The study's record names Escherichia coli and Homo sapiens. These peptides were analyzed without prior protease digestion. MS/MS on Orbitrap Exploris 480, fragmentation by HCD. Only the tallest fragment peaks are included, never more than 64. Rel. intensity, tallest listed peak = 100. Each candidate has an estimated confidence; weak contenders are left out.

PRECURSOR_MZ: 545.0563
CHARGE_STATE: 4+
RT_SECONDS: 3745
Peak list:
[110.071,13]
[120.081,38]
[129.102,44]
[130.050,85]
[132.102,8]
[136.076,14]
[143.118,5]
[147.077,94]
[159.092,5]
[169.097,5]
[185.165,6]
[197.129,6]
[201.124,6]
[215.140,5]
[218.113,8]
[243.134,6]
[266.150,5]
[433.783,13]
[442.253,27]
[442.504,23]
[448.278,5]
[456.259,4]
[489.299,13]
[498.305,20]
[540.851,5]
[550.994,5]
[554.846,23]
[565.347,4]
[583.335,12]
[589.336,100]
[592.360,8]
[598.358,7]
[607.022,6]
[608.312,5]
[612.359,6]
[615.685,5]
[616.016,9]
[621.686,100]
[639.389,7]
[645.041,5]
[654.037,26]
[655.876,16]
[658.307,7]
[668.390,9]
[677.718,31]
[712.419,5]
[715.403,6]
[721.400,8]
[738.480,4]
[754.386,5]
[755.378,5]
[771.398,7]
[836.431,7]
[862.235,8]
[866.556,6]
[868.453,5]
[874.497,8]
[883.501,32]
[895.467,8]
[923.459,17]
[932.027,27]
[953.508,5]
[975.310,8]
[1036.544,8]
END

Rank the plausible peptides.
* (ac)-ALKRINKELSDLARDPPAQ: very strong, 98%

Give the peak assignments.
y1-NH3+ (130.050); y1+ (147.077); int(PA) (169.097); int(LS) (201.124); int(EL-CO) (215.140); y2+ (218.113); int(EL) (243.134); int(PPA) (266.150); b7++ (433.783); int(DLAR) (456.259); b8-H2O++ (489.299); b8++ (498.305); b14+++ (550.994); b9++ (554.846); b15+++ (589.336); b10++ (598.358); b16+++ (621.686); b17+++ (654.037); b11++ (655.876); b18+++ (677.718); b12++ (712.419); y7+ (754.386); b7+ (866.556); b15-H2O++ (874.497); b15++ (883.501); b16++ (932.027)

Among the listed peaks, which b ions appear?
b7, b8, b9, b10, b11, b12, b14, b15, b16, b17 and b18.